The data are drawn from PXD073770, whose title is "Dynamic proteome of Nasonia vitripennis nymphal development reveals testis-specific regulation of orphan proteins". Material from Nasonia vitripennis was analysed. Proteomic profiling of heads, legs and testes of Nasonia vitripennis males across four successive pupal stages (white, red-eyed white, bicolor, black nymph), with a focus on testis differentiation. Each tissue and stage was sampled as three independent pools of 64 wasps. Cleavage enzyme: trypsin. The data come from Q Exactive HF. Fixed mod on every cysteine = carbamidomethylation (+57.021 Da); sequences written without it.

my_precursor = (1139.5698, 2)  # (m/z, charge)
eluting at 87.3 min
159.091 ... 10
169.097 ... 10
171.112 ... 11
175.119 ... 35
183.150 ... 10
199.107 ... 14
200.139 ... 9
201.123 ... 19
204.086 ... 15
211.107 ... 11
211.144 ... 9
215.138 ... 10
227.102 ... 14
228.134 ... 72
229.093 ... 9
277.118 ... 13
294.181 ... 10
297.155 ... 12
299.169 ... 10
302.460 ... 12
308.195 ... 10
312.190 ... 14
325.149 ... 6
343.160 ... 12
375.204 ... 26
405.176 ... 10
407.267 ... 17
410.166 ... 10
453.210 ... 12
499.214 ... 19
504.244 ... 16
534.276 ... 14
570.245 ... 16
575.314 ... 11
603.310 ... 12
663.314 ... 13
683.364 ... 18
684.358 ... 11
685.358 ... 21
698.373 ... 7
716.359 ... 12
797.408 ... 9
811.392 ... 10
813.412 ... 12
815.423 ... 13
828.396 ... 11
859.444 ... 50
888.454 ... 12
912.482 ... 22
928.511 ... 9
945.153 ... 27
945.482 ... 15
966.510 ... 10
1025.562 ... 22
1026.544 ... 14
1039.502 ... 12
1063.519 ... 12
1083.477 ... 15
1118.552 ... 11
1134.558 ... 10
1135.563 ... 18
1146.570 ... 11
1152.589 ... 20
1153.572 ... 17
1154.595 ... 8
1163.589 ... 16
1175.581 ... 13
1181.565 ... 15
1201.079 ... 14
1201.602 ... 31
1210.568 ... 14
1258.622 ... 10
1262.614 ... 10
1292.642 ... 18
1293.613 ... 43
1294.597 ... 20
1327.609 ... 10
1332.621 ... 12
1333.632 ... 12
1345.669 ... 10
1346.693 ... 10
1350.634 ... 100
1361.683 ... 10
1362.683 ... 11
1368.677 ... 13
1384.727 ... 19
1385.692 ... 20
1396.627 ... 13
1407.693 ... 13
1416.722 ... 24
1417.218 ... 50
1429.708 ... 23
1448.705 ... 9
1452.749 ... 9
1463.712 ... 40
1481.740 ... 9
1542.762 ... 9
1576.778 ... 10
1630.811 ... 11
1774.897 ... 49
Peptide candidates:
* VQFEPTLIGPISTLEEMDMK (confidence 0.90)
Mods: none
Molecular formula: C101H164N22O33S2
Theoretical neutral mass: 2277.1273 Da
Precursor mass error: -1.0 ppm
Bond coverage: 8 of 19
Observed mass: 2277.125 Da
Order taken from the database: V1-Q2, P5-T6, P10-I11, S12-K20
Ions assigned:
- 200.139: a2
- 211.107: b2-17
- 228.134: b2
- 294.181: int PTL-18
- 312.190: int PTL
- 375.204: b3
- 405.176: int QFE
- 504.244: b4
- 797.408: b7-18
- 815.423: b7
- 928.511: b8
- 1083.477: y9
- 1293.613: y11
- 1332.621: y12-18
- 1333.632: y12-18+i
- 1350.634: y12
- 1463.712: y13
- 1576.778: y14
- 1774.897: y16